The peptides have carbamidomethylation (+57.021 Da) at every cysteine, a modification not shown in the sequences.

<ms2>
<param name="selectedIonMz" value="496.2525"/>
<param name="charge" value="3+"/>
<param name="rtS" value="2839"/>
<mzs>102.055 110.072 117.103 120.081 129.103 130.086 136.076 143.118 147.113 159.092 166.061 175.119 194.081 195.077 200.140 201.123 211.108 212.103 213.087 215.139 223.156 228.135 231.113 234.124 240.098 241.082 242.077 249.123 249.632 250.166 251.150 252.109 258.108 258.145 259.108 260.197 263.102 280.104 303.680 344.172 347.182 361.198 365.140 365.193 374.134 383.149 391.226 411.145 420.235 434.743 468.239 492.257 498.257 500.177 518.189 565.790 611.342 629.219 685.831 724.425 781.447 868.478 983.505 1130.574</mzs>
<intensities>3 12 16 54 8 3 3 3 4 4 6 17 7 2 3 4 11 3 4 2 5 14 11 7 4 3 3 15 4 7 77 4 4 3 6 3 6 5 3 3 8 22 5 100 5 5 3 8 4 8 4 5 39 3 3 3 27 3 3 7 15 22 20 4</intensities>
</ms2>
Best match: VQEFDSGLLHWR (prob. 0.99)
Chemical formula: C68H99N19O19; Theoretical neutral mass: 1485.7365 Da; Protein match: AT-rich interactive domain-containing protein 1A (ARID1A, O14497); Precursor neutral mass: 1485.736 Da
Annotated peaks:
imm E 102.055
imm H 110.072
imm F 120.081
imm W 159.092
y1 175.119
a2 200.140
b2-17 211.108
LH-28 internal 223.156
b2 228.135
QE-18 internal 240.098
y3^2 249.632
LH internal 251.150
QE internal 258.108
SGL internal 258.145
FD internal 263.102
y2-17 344.172
y2 361.198
y6^2 391.226
y7^2 434.743
y8^2 492.257
y3 498.257
y9^2 565.790
y4 611.342
y11-17^2 685.831
y5 724.425
y6 781.447
y7 868.478
y8 983.505
y9 1130.574

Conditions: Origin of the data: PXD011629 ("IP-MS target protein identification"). Recorded for this sample: material: SDS-PAGE gel band of immunoprecipitate; treatment: immunoprecipitation with monoclonal antibody; extract: antibody pull-down, in-gel digest. Digestion was done with trypsin. Fragmentation technique: HCD.